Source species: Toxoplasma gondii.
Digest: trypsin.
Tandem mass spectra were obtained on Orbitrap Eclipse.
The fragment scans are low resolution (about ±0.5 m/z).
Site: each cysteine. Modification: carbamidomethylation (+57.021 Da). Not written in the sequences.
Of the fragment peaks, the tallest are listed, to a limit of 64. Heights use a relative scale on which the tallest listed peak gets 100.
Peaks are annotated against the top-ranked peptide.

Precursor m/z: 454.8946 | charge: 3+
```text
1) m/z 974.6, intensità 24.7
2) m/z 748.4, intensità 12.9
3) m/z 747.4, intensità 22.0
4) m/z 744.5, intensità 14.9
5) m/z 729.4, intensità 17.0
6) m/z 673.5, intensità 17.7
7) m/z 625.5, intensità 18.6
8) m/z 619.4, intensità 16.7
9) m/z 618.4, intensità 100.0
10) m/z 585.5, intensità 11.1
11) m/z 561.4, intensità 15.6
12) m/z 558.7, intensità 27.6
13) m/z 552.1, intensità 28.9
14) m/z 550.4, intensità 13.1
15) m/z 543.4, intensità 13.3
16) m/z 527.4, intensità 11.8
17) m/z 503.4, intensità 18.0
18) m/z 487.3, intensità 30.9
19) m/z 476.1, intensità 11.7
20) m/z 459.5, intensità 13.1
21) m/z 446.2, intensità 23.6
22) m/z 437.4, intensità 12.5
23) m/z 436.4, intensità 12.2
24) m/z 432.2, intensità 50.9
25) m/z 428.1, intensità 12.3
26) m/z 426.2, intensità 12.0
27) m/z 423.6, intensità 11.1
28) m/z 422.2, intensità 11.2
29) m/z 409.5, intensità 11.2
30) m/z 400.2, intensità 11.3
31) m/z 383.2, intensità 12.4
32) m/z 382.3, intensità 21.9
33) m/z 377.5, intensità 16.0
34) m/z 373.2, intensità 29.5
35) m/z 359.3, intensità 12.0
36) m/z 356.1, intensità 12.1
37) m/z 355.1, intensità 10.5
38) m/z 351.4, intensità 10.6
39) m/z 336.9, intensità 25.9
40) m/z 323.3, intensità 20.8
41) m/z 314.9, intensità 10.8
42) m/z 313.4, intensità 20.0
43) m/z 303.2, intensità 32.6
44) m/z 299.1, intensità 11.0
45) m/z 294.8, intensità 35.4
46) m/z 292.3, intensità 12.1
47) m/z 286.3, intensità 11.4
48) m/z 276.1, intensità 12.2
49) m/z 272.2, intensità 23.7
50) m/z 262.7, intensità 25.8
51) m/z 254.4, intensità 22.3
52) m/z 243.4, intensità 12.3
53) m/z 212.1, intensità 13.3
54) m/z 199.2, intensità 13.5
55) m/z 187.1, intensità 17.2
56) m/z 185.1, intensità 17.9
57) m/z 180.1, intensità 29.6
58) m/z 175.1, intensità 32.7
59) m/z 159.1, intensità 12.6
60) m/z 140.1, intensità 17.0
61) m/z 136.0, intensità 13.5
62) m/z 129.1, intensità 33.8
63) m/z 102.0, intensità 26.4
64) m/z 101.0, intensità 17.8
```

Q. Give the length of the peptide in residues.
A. 12 residues long.

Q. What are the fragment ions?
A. y(1) +R at 175.1, y(2) +Q at 303.2, y(3) +E at 432.2, y(4) +E at 561.4, y(5) +G at 618.4, y(6) +E at 747.4, y(8)^2 +GL at 459.5, y(9) +G at 974.6, y(10)^2 +K at 552.1, y(11)^2 +M(+15.99) at 625.5, b(4) at 446.2, b(5) +G at 503.4, b(7)^2 +LE at 373.2, y(5) iso1 at 619.4, y(6) iso1 at 748.4

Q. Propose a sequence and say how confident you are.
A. LM(+15.99)KGGLEGEEQR
Posterior probability: 99%

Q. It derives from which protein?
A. Ribosomal protein RPS20 (RPS20, A0A125YYM8), residues 119 to 130.

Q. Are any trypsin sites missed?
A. 1 skipped, after K3.